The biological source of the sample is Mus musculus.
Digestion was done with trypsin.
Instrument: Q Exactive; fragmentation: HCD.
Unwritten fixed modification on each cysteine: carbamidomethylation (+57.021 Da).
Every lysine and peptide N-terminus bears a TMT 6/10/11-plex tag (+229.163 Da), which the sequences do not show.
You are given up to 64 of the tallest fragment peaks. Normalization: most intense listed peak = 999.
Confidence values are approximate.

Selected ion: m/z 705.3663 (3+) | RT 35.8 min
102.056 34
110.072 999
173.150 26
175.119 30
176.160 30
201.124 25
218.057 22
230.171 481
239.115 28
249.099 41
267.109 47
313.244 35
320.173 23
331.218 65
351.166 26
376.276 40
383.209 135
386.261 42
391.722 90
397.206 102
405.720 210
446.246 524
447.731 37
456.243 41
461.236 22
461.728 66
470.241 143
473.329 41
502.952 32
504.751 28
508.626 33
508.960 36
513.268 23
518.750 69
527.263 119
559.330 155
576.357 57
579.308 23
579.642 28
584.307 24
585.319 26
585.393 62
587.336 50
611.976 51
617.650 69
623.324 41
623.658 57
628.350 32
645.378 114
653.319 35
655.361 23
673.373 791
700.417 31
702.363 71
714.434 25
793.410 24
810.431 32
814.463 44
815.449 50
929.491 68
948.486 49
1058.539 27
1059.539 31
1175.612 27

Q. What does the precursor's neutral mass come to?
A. Evaluating 3 × (m/z − 1.00728) gives 2113.077 Da.

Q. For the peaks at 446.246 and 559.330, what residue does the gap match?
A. Observed difference: 113.084. Matching residue: leucine or isoleucine (L/I). Residue mass: 113.084.

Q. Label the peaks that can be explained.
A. 948.49 is y7; 1175.61 is y9 +NL; 331.22 is b1 +T; 446.25 is b2 +D; 559.33 is b3 +L; 673.37 is b4 +N; 810.43 is b5 +H; 405.72 is b5 2+; 470.24 is b6 2+ +E; 527.26 is b7 2+ +N; 579.31 is y9-H2O 2+; 655.36 is b4-H2O; 793.41 is b5-NH3; 397.21 is b5-NH3 2+; 461.24 is b6-H2O 2+; 461.73 is b6-NH3 2+; 518.75 is b7-NH3 2+; 645.38 is a4; 239.12 is internal-HE-CO; 249.10 is internal-HE-H2O; 267.11 is internal-HE; 585.39 is internal-NLK; 587.34 is internal-KGGD; 714.43 is internal-ENLK; 102.06 is immonium E; 110.07 is immonium H; 230.17 is intact tag

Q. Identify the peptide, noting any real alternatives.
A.
  TDLNHENLKGGDDLD | firm, 99%

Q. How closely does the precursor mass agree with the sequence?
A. The theoretical m/z is 705.3637, which gives an error of +3.7 ppm.